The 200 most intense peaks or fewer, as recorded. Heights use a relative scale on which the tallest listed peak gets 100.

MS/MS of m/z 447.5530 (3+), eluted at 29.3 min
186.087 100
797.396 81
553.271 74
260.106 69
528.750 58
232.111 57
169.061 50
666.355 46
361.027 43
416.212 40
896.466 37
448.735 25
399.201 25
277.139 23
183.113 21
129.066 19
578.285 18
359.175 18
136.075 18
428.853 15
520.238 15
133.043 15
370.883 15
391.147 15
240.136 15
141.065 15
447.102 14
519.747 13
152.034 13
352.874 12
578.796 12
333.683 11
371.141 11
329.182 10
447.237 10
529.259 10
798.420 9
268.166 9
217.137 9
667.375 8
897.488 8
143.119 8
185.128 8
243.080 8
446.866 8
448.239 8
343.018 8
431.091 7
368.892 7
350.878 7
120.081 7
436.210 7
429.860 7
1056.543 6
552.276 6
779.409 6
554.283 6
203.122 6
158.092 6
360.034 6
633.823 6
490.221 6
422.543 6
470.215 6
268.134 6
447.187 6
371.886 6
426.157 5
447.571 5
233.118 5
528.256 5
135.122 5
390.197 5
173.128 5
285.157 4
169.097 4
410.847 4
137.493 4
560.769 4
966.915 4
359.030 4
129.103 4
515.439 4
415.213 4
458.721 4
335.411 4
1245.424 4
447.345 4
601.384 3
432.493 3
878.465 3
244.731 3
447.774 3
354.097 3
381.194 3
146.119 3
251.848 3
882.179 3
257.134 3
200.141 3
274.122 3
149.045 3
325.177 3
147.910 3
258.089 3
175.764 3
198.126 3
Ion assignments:
imm. C(cam)	133.043
a2	158.092
b2-NH3	169.061
y1	185.128
b2	186.087
internal-VC(cam)-CO	232.111
internal-VC(cam)-CO iso1	233.118
internal-VC(cam)	260.106
y5^2	277.139
b3	285.157
y3	329.182
y6^2	333.683
internal-VC(cam)V	359.175
y7-H2O^2	390.197
internal-C(cam)VM	391.147
y7^2	399.201
y4	416.212
internal-VC(cam)VM	490.221
y9-H2O^2	519.747
y9-NH3^2	520.238
y9^2	528.750
y9^2 iso1	529.259
y5	553.271
y5 iso1	554.283
y10^2	578.285
y10^2 iso1	578.796
y6	666.355
y7	797.396
y8	896.466
Best hit: GQVC(cam)VMIHSGSR(+10) (99%)
Modifications: carbamidomethylation on C4 and a heavy SILAC label on R12 | Elemental formula: C47[13C]6H91N15[15N]4O17S2 | Calculated monoisotopic mass: 1339.6364 Da | Matched intensity: 60% | Backbone bonds with an ion: 9 of 11 | Organism: Homo sapiens | Order not shown by the fragments: G1-Q2, G10-S11

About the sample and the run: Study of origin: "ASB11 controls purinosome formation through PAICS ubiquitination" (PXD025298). This sample is of Homo sapiens origin. Experimental condition: material: kidney cells; treatment: proteasome inhibitor MG132; dose: 1 mM; time: 16 hours; medium: SILAC DMEM with 10% dialyzed fetal bovine serum; extract: K-ε-GG ubiquitin remnant peptide enrichment; method: SILAC (heavy Arg10/Lys6 vs light), Orbitrap Elite; silac mix: ASB11 overexpression (heavy) vs empty vector (light). Digestion: trypsin. Fragmented by HCD.